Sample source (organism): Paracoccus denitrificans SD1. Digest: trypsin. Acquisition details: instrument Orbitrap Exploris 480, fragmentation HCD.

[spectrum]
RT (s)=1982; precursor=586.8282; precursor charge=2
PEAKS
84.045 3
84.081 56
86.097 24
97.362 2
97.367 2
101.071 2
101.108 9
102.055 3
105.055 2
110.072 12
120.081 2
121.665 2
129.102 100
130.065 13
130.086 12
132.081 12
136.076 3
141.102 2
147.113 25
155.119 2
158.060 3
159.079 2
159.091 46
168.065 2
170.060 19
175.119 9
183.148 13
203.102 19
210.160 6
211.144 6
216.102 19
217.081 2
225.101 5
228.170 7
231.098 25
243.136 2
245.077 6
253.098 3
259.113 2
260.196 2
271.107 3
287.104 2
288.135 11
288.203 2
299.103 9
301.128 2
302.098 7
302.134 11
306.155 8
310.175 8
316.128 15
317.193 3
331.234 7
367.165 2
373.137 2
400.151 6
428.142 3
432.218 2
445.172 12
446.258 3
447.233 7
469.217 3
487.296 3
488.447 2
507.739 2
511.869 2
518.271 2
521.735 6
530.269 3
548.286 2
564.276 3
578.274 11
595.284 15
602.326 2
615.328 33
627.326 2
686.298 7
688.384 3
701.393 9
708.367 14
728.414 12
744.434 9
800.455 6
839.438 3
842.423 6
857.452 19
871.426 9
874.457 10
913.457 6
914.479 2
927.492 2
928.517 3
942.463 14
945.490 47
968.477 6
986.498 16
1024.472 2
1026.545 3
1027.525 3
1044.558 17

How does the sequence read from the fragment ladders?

The precursor appears at m/z 586.8282 with charge 2+; its neutral mass is 1171.642 Da.

The y series goes from the C-terminus, and its starting value is water plus a proton (19.018):
y1 147.113: +128.095 = K
y2 260.196: +113.083 = L/I
y3 331.234: +71.038 = A
y4 446.258: +115.024 = D
y6 688.384: +242.126 = perhaps E + L/I, or K + N (order unknown)
y 874.457: +186.073 = perhaps W, or A + D, or E + G (order unknown)
y 945.490: +71.033 = A
y 1044.558: +99.068 = V
Intact peptide (MH+) less the final y ion: 128.09 = K

b series from the N-terminal end, starting value H+ (1.007):
b2 228.170: +227.163 = perhaps K + V (order unknown)
b 842.423: +614.253 = a gap that this step does not resolve
b 913.457: +71.034 = A
b 1026.545: +113.088 = L/I
From the end of the b ladder to the whole peptide (MH+, less water): 128.09 = K

Partial sequence: KVA{186.073}{242.126}DALK. Read L as L or I.

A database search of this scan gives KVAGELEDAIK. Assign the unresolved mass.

Gap 186.073 -> GE (186.064)
Gap 242.126 -> LE (242.127)
Peptide mass: 1171.645 Da (calculated).

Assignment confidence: near certain, 99%
Fragment ions: 84.045 = imm(E-H2O); 84.081 = imm(K-NH3); 86.097 = imm(L/I); 101.108 = a1; 102.055 = imm(E); 129.102 = y1-H2O; 130.086 = y1-NH3; 147.113 = y1; 210.160 = b2-H2O; 211.144 = b2-NH3; 228.170 = b2; 243.136 = b5++; 260.196 = y2; 331.234 = y3; 446.258 = y4; 688.384 = y6; 842.423 = b8; 874.457 = y8; 913.457 = b9; 945.490 = y9; 1026.545 = b10; 1027.525 = y10-NH3; 1044.558 = y10
Probable co-eluting peptide: WEELPAHYK/2 at m/z 586.79, with 310.175 = y2; 316.128 = b2; 445.172 = b3; 447.233 = y3; 518.271 = y4; 615.328 = y5; 857.452 = y7; 986.498 = y8